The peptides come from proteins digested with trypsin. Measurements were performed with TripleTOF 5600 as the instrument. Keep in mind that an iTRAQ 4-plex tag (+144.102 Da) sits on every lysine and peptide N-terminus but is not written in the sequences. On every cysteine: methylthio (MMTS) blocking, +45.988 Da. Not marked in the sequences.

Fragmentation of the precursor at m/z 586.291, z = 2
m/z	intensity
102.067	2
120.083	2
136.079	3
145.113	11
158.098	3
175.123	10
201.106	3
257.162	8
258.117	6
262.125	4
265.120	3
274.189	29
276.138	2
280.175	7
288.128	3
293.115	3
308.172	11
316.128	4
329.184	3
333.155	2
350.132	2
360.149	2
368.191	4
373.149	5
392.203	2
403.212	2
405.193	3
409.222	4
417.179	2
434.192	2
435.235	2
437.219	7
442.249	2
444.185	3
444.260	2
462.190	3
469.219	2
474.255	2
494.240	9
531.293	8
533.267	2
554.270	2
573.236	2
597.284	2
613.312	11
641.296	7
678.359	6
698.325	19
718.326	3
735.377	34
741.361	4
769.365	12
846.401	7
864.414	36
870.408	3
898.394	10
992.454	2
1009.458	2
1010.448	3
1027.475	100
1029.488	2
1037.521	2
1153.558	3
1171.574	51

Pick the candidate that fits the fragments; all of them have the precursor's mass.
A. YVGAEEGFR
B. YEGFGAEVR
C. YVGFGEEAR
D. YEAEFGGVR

Best fit: B
Matched ions (b and y): 2 for A, 13 for B, 2 for C and 7 for D.

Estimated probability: 99%
Annotated peaks: imm F at 120.083, y2-17 at 257.162, y2 at 274.189, a1 at 280.175, b1 at 308.172, int GFGA at 333.155, y7^2 at 368.191, a2 at 409.222, b2 at 437.219, b3 at 494.240, y5 at 531.293, a4 at 613.312, b4 at 641.296, y6 at 678.359, b5 at 698.325, y7 at 735.377, b6 at 769.365, y8-18 at 846.401, y8 at 864.414, a7 at 870.408, b7 at 898.394